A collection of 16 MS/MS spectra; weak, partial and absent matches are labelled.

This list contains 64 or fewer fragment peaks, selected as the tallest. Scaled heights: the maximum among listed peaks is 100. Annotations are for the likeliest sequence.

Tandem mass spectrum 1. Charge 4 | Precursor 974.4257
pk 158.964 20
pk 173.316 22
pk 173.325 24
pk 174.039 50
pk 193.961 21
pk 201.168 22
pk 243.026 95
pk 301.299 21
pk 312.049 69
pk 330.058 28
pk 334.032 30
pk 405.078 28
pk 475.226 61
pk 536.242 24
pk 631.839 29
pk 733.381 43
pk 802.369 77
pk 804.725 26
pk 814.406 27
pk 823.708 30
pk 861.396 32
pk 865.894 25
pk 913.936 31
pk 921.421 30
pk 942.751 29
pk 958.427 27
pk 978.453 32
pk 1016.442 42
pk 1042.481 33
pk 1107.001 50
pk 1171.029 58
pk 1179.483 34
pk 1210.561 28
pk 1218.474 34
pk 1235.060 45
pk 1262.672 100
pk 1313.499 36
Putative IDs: no confident match

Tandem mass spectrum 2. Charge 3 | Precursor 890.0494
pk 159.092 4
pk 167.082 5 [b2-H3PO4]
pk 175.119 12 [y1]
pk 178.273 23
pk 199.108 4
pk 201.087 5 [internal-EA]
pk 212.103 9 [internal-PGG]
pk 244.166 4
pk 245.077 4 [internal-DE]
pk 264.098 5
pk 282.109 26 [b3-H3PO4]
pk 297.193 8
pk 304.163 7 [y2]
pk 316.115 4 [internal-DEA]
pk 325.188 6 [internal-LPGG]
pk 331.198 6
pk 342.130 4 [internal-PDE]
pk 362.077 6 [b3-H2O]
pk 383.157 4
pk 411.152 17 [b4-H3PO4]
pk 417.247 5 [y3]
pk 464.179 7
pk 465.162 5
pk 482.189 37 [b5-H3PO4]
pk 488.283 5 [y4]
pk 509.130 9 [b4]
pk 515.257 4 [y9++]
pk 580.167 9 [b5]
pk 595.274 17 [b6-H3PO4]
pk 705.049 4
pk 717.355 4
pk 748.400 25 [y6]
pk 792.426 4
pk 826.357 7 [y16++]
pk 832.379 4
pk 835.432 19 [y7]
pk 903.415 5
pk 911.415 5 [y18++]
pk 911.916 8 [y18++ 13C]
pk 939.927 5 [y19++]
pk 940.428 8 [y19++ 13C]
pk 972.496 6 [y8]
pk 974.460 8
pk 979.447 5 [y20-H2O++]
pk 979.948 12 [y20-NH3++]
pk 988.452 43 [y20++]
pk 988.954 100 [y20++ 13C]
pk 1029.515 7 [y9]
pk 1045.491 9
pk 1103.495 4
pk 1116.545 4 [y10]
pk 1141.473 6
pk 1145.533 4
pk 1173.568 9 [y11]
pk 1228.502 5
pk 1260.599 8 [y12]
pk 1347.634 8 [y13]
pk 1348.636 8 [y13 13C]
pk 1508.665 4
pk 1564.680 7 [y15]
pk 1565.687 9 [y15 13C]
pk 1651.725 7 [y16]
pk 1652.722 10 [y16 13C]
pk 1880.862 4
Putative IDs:
1) S(ph)PDEALPGGLSGC(cam)SSGSGHSPYALER [0.99]

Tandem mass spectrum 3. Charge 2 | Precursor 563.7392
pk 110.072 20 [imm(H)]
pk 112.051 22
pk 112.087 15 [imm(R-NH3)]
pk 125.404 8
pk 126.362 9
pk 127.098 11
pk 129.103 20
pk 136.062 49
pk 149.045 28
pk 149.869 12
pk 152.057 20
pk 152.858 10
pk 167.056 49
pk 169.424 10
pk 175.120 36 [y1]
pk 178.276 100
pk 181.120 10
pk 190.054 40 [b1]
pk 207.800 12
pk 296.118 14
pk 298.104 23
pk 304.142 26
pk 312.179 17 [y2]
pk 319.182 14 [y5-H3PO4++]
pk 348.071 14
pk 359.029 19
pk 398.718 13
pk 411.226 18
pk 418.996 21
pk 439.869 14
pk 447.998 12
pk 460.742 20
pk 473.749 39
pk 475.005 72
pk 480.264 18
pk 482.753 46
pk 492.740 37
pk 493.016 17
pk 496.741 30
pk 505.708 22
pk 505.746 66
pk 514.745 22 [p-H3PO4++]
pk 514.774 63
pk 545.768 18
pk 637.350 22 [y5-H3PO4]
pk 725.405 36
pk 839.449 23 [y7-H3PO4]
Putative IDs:
1) (ac)-M(ox)TTS(ph)QKHR [0.95]

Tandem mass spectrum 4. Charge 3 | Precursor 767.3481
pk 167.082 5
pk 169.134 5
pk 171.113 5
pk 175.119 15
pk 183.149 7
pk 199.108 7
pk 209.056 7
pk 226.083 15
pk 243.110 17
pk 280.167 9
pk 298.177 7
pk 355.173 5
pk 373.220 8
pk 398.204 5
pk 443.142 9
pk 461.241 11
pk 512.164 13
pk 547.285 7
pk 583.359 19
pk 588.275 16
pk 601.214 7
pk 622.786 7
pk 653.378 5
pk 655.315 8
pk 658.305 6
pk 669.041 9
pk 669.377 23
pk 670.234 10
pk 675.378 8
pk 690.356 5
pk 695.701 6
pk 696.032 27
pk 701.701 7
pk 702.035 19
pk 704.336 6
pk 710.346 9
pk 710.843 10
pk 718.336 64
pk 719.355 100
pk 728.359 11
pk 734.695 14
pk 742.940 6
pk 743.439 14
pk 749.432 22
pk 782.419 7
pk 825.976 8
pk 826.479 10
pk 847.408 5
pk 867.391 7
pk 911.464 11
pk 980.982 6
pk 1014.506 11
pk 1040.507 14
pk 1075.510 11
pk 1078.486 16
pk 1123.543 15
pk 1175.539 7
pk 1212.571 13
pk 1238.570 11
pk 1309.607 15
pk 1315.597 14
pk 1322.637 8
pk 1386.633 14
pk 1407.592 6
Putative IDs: no confident match

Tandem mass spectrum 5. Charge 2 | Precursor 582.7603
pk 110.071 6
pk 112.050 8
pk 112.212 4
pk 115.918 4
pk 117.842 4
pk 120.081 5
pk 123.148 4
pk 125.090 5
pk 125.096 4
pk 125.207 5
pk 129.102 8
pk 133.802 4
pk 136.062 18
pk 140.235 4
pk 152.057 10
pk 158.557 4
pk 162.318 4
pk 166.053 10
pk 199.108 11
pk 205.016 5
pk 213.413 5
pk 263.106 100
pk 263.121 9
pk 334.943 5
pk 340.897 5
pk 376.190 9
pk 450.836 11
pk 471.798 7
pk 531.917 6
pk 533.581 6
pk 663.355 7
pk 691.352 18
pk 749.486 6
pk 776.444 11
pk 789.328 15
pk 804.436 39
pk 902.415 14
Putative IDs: not identified

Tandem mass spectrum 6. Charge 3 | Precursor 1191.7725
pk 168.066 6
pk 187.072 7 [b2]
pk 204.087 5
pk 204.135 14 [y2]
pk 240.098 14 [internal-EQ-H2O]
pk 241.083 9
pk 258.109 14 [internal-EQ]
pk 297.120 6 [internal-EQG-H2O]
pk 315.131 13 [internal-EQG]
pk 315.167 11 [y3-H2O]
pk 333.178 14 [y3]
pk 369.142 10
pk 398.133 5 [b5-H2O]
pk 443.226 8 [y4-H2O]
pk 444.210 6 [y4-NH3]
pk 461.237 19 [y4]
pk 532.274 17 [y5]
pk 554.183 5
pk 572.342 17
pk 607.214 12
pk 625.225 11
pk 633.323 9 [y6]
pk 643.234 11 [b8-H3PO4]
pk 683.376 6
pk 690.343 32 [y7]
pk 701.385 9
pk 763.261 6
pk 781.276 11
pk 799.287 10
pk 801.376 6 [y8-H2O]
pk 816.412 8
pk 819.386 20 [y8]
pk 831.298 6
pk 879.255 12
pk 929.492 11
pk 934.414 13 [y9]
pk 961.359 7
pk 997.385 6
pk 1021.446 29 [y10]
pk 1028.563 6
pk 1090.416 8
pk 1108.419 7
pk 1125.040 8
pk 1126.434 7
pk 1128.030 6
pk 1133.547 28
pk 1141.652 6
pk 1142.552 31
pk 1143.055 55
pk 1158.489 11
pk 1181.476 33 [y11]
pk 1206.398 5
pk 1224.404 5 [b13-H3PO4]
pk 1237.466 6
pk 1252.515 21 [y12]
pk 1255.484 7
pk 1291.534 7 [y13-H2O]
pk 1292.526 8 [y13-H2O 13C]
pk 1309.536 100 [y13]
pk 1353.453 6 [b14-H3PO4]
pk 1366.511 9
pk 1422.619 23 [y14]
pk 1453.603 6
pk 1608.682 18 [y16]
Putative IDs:
1) EGGGDSS(ph)ASS(ph)PTEEEQEQGEIGAC(cam)SDEGTAQEGK [0.30]
2) EGGGDS(ph)SASS(ph)PTEEEQEQGEIGAC(cam)SDEGTAQEGK [0.25]
3) EGGGDSSAS(ph)S(ph)PTEEEQEQGEIGAC(cam)SDEGTAQEGK [0.15]
4) EGGGDSSASS(ph)PT(ph)EEEQEQGEIGAC(cam)SDEGTAQEGK [0.05]

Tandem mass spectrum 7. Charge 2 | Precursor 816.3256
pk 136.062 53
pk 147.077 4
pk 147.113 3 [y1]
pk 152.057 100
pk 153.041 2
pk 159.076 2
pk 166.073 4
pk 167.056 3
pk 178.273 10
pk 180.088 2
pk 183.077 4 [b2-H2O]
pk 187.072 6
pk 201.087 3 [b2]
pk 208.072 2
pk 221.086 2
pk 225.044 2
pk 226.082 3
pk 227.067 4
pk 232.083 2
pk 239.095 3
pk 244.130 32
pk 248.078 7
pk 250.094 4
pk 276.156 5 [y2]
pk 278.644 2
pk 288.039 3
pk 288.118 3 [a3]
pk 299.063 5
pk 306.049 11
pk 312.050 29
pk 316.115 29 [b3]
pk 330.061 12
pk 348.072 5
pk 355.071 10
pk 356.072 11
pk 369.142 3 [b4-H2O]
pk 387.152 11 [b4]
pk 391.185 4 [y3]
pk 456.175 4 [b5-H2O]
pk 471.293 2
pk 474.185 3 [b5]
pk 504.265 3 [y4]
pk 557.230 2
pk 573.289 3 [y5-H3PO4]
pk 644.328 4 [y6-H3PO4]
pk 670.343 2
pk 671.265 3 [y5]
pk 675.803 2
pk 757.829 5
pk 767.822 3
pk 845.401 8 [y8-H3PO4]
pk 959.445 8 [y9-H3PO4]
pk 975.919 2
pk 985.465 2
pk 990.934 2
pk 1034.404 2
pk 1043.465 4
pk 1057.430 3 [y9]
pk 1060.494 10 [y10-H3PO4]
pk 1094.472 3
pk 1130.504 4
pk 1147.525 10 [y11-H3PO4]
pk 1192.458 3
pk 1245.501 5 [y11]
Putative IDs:
1) (ac)-SADASTNSNAS(ph)LDEK [0.95]

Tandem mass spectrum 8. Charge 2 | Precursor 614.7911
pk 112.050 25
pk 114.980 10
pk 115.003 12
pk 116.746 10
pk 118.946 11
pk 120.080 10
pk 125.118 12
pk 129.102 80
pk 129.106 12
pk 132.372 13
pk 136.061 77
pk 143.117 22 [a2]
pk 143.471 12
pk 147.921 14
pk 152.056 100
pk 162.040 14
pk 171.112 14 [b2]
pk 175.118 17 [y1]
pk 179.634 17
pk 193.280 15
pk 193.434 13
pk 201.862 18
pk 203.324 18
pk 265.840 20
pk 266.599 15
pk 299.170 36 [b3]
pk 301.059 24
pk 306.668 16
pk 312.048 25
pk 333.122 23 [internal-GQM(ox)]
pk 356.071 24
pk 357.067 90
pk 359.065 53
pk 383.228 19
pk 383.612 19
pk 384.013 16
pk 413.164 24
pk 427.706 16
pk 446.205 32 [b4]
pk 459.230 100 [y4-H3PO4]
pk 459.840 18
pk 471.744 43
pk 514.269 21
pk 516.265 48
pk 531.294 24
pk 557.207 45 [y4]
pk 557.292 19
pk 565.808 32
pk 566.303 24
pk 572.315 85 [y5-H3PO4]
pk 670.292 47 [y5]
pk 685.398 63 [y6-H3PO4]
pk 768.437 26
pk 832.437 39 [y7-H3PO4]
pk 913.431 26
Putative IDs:
1) LGQM(ox)IISQS(ph)R [0.85]
2) LGQM(ox)IIS(ph)QSR [0.15]

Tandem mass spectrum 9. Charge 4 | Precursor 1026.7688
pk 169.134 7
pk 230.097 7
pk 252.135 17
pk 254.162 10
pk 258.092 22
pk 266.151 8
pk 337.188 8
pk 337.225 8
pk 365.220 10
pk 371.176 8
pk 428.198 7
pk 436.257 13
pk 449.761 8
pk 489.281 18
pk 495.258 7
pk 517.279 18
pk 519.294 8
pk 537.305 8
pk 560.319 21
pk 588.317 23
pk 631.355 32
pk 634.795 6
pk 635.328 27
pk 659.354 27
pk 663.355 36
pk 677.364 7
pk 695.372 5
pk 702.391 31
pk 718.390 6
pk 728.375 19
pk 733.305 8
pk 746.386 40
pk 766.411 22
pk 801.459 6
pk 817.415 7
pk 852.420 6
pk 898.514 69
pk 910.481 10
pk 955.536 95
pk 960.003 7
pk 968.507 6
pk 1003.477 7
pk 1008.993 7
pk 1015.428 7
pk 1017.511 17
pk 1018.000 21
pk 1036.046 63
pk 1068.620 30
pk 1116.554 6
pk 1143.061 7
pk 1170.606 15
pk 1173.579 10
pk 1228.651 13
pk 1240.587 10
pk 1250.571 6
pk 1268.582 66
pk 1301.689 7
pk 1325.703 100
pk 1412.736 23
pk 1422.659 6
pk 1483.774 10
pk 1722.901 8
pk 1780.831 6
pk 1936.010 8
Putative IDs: none found

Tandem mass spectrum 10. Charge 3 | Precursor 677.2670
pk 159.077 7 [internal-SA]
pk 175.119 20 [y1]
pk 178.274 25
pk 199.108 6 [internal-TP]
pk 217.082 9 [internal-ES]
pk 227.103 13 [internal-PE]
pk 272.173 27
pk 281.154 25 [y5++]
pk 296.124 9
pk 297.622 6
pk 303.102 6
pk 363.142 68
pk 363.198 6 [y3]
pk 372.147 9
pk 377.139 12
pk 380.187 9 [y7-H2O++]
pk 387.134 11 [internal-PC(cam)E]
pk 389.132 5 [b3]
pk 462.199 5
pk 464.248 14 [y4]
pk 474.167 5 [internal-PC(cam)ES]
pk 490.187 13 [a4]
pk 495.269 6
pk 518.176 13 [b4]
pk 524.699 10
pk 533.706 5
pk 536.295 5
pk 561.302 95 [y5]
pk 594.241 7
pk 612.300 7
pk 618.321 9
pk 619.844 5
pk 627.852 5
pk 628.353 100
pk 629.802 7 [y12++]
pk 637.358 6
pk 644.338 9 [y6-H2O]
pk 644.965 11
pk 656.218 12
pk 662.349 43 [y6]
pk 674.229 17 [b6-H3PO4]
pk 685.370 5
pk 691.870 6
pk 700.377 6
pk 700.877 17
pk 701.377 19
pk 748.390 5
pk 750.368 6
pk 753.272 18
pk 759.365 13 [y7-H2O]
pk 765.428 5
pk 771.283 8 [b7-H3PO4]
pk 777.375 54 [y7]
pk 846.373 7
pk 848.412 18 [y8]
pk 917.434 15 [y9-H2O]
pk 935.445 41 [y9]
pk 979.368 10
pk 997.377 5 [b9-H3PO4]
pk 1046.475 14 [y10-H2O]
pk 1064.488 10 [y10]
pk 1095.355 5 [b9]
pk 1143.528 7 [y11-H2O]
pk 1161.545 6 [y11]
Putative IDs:
1) MPC(cam)ESS(ph)PPESADTPTSTR [0.85]
2) MPC(cam)ES(ph)SPPESADTPTSTR [0.15]

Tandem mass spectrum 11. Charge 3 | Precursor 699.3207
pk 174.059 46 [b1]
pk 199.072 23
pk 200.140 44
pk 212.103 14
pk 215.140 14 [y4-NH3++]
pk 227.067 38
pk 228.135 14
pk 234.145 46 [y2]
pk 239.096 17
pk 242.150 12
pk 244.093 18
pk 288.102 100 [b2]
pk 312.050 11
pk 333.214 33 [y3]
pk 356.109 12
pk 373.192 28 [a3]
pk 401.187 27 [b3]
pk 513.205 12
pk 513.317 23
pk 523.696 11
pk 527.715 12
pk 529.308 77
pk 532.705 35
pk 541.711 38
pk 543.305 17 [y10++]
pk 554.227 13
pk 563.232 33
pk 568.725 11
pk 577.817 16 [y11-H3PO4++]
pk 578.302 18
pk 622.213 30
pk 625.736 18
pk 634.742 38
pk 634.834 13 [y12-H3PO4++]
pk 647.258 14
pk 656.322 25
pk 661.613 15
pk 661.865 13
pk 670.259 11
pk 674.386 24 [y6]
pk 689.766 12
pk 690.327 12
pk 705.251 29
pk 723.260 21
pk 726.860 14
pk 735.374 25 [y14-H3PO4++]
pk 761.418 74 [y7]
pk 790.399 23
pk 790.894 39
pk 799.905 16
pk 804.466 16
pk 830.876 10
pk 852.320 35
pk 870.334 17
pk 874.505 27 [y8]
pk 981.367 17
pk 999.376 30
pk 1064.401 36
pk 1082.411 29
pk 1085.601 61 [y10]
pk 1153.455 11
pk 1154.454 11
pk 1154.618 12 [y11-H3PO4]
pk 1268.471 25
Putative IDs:
1) (ac)-MNIQSNNS(ph)PNLSNNIVSK [0.95]

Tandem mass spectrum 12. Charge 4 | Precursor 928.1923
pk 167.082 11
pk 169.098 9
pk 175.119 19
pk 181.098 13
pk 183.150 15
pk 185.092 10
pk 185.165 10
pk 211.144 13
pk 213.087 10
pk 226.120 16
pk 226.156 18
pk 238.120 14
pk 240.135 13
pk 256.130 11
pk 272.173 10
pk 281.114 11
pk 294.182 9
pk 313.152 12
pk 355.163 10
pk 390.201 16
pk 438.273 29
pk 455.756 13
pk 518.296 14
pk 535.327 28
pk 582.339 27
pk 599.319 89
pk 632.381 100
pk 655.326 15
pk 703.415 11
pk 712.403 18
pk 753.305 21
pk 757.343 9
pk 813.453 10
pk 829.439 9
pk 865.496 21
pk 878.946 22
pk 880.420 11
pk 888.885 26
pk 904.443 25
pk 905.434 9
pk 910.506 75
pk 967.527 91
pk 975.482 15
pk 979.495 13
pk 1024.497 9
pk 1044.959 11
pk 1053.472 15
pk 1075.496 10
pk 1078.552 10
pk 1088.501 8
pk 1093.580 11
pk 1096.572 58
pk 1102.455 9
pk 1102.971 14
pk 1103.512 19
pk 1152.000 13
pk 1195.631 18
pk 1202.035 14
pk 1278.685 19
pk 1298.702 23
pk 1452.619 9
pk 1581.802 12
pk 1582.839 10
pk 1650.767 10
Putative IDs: unassigned

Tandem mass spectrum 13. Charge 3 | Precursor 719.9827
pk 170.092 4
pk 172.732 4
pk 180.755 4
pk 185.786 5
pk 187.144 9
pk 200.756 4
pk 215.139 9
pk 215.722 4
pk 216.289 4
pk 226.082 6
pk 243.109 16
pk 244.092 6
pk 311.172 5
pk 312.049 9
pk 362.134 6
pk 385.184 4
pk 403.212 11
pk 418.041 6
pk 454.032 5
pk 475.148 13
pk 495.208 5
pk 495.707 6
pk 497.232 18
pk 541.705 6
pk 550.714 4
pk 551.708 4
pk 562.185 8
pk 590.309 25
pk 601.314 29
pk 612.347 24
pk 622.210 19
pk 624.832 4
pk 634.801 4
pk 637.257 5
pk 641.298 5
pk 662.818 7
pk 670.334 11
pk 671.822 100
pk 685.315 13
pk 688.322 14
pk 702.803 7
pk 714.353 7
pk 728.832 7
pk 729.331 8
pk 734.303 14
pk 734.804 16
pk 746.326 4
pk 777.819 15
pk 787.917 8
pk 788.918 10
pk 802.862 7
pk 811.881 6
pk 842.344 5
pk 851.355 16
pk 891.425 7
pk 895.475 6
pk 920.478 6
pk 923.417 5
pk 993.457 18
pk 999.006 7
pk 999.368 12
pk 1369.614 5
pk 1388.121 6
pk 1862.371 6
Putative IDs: no reliable match

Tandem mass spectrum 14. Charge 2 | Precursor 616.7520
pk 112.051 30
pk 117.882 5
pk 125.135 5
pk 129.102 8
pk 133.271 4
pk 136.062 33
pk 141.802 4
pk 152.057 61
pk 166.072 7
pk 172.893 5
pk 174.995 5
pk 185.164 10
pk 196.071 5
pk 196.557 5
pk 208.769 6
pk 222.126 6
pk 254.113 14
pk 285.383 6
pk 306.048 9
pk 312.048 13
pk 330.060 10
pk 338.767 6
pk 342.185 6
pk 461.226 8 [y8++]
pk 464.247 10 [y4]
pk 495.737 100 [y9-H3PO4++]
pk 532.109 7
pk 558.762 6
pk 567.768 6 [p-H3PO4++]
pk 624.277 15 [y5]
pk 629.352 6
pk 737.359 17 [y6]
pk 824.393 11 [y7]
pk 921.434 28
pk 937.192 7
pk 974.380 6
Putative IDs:
1) GSS(ph)PSLC(cam)STTR [0.95]

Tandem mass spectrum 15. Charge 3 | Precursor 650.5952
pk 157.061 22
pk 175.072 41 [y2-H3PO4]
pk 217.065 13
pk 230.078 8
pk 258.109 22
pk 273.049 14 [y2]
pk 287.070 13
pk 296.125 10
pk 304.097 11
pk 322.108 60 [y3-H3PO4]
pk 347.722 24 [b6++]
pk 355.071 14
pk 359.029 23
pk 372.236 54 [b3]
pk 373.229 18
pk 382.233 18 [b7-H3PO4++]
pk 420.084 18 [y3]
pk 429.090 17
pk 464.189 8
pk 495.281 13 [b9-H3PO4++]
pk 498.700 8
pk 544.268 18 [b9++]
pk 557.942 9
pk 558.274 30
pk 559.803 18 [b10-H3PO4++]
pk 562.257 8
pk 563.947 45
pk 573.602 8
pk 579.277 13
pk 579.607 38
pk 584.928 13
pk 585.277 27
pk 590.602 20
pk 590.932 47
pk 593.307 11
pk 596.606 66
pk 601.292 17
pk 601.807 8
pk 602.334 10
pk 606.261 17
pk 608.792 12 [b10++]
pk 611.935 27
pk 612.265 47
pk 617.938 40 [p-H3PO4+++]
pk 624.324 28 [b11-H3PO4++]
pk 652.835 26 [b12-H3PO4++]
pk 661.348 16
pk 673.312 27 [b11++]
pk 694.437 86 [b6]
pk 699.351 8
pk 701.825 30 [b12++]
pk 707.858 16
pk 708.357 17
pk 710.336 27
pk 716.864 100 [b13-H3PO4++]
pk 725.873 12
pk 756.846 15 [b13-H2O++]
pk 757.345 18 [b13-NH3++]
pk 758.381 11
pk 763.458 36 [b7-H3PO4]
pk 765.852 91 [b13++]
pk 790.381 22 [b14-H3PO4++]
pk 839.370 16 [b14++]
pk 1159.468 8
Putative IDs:
1) SKRPPKS(ph)PEEEGQM(ox)SS(ph) [0.75]
2) SKRPPKS(ph)PEEEGQM(ox)S(ph)S [0.20]

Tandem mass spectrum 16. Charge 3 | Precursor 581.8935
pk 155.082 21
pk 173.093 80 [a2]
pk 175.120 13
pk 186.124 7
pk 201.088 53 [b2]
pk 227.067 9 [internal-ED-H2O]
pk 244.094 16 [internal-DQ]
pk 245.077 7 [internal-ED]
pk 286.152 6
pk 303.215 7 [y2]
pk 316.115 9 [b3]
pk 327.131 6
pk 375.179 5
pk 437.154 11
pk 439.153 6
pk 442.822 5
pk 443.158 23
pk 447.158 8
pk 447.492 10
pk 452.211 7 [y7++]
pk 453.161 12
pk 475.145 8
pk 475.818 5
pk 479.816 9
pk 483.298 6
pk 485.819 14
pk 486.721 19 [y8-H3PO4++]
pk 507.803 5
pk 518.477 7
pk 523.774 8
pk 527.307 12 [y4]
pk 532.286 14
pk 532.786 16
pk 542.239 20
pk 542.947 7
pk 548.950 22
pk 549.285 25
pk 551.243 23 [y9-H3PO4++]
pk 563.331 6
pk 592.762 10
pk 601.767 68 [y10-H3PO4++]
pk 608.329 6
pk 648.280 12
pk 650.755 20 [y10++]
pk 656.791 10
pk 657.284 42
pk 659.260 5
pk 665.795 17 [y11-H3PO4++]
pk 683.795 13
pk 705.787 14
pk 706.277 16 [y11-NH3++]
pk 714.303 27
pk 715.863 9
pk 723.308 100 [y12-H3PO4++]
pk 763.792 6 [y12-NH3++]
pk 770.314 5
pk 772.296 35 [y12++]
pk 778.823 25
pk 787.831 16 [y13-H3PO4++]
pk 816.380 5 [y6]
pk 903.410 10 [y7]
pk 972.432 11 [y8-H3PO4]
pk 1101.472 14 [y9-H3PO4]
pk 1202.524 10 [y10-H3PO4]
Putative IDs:
1) AEDQTES(ph)SC(cam)ESHRK [0.98]

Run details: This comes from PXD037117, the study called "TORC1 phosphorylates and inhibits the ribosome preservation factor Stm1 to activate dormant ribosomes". The study's record names Saccharomyces cerevisiae and Homo sapiens. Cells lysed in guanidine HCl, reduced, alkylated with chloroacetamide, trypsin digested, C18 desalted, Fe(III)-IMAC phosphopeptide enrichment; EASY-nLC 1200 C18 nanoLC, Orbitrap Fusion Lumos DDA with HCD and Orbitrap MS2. The mass spectrometer used for acquisition was Orbitrap Fusion Lumos.